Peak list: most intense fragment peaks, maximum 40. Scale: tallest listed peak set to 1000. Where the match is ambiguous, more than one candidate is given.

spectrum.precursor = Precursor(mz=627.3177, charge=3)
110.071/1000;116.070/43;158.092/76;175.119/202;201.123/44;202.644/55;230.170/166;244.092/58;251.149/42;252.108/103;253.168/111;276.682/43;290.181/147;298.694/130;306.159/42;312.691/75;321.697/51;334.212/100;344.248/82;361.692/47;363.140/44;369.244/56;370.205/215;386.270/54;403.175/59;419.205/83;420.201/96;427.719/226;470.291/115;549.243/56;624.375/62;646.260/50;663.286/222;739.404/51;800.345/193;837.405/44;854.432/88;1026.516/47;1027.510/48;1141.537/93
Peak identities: 175.119 is y1, 306.159 is y2, 420.201 is y3, 549.243 is y4, 663.286 is y5, 800.345 is y6, 1026.516 is y8, 1141.537 is y9, 386.270 is b1, 624.375 is b3, 312.691 is b3++, 739.404 is b4, 370.205 is b4++, 854.432 is b5, 427.719 is b5++, 158.092 is y1-NH3, 403.175 is y3-NH3, 646.260 is y5-NH3, 470.291 is b2-NH3, 361.692 is b4-NH3++, 837.405 is b5-NH3, 419.205 is b5-NH3++, 244.092 is NE internal, 251.149 is IH internal, 252.108 is HN internal, 110.071 is imm(H), 230.170 is intact tag, 1027.510 is y8 isotope
Possible peptides: {"(tmt)-RTHN(deam)DIIHNENMR": "very strong, 99%"}
Mods: a TMT 6/10/11-plex tag on the N-terminus and deamidation on N4 | Molecular formula: C74[13C]4H127N26[15N]O25S | Monoisotopic mass: 1878.9322 Da | Bonds covered: 10 of 12 | Protein match: Ezrin (EZR, P15311) | Residues: 547-559 | Observed mass: 1878.931 Da | Order not shown by the fragments: T2-H3

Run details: The sample was prepared from Homo sapiens. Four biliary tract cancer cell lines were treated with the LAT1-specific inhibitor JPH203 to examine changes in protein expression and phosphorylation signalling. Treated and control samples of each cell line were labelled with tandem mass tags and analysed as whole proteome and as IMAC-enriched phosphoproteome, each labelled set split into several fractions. Experimental condition: strain: KKU-100; material: biliary tract cancer cells; extract: whole proteome. The enzyme used for digestion was trypsin. Instrument of acquisition: Q Exactive.